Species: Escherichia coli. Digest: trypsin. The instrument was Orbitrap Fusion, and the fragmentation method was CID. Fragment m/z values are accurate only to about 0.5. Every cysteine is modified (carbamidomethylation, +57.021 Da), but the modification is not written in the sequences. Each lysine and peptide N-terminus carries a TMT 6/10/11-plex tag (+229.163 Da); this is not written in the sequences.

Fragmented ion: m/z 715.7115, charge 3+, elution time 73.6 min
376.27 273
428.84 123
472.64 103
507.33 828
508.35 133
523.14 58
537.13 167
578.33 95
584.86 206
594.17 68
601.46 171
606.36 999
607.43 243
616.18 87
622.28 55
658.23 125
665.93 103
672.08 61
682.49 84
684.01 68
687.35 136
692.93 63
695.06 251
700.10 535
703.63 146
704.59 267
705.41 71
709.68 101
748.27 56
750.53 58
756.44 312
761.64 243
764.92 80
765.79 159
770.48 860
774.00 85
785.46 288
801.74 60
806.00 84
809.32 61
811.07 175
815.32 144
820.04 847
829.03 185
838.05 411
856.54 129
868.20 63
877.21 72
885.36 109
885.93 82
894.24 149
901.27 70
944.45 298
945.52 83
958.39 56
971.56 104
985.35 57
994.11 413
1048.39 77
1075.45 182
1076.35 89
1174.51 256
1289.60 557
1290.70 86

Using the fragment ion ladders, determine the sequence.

With a charge of 3+, the precursor at m/z 715.7115 amounts to 2144.113 Da as a neutral molecule.

y ions in order from the C-terminus, measured from water plus a proton (19.018):
y1 376.27: +357.25 = K(+229.16)
y2 507.33: +131.06 = M
y3 606.36: +99.03 = V
y5 856.54: +250.18 = a gap (could be H + L/I, or S + Y, in either order)
y6 971.56: +115.02 = D
From the final y ion to the whole peptide (MH+): 1173.56 = an unresolved gap

b ladder (N-terminus first), start = proton (1.007):
b? 616.18: +615.17 = an unresolved gap
b? 687.35: +71.17 = A
b? 815.32: +127.97 = Q
b? 944.45: +129.13 = E
b? 1075.45: +131.00 = M
b? 1174.51: +99.06 = V
b? 1289.60: +115.09 = D

Together the steps give <gap 615.17>AQEMVD<gap 250.18>VMK, with each open stretch written as its mass.

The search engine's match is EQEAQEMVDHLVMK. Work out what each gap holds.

The gap of 615.17 is [TMT6plex]-EQE, calculated 615.307.
The gap of 250.18 is HL, calculated 250.143.
Total: 2144.101 Da calculated, 2144.113 Da from the precursor.

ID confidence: very high, 99%
Fragment annotation: 606.36 y3, 770.48 b11(2+), 820.04 b12(2+), 507.33 y2, 1289.60 b9, 756.44 y11-H2O(2+), 944.45 b6, 376.27 y1, 1174.51 b8, 607.43 y3 isotope, 1075.45 b7, 811.07 b12-H2O(2+), 601.46 y8(2+), 765.79 y11(2+), 894.24 y13(2+), 815.32 b5, 687.35 b4, 508.35 y2 isotope, 856.54 y5, 428.84 y5(2+), 971.56 y6, 665.93 y9(2+), 709.68 precursor-H2O(3+), 1076.35 b7 isotope, 616.18 b3, 1290.70 b9 isotope, 945.52 b6 isotope